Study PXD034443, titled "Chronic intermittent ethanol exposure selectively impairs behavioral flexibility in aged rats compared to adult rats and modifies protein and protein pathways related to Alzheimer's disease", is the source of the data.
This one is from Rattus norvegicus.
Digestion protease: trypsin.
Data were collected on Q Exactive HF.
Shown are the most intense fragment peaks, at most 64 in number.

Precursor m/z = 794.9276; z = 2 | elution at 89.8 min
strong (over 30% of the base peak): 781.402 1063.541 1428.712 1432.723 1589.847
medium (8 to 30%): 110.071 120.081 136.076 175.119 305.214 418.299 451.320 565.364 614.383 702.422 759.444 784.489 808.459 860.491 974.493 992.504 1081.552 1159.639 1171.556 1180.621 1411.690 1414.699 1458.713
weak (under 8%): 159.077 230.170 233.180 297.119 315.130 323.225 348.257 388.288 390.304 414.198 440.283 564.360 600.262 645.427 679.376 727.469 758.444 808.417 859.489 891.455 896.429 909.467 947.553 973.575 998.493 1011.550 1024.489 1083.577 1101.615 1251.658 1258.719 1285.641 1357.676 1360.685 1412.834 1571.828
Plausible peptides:
1. (tmtpro)-LFQDFQMLSR (very strong)
PTMs: a TMTpro tag on the N-terminus
Chemical formula: C66[13C]7H114N16[15N]2O19S
Mass error: +0.2 ppm
Matched intensity: 18%
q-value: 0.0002
Protein's organism: Rattus norvegicus
Order not shown by the fragments: F5-Q6, M7-S9
Peak annotations: 120.081 -> F immonium, 175.119 -> y1, 305.214 -> intact tag, 390.304 -> a1, 418.299 -> b1, 565.364 -> b2, 781.402 -> y6, 808.459 -> b4, 896.429 -> y7, 1024.489 -> y8, 1083.577 -> b6, 1171.556 -> y9